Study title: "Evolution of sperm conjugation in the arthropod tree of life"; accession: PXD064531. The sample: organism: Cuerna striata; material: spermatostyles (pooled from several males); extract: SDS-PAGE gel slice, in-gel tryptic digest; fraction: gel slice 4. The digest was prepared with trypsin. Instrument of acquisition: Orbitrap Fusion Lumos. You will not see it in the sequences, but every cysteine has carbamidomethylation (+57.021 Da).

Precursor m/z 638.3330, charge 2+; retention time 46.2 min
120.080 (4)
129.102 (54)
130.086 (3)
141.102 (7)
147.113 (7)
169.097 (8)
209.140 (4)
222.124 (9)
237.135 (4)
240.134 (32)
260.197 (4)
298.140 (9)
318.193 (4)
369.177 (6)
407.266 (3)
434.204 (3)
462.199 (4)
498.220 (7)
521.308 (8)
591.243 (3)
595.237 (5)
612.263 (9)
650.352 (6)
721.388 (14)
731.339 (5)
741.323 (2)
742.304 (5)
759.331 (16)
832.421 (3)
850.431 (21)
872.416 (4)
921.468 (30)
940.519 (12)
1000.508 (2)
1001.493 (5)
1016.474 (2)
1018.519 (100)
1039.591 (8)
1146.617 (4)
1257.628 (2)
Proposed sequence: EKPAEAENFIK
How sure: firm
Could also be: none in contention
Modifications: none
Calculated mass: 1274.6507 Da
Precursor mass error: +0.6 ppm
Explained intensity: 80%
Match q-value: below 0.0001
Observed mass: 1274.651 Da
Annotation:
120.080: immonium F
129.102: y1-H2O
130.086: y1-NH3
141.102: internal-PA-CO
147.113: y1
169.097: internal-PA
240.134: b2-H2O
260.197: y2
298.140: internal-PAE
369.177: b7-H2O++
407.266: y3
462.199: internal-AENF
498.220: internal-PAEAE
521.308: y4
612.263: internal-PAEAEN
650.352: y5
721.388: y6
832.421: y7-H2O
850.431: y7
921.468: y8
1000.508: y9-H2O
1001.493: y9-NH3
1016.474: b9
1018.519: y9
1146.617: y10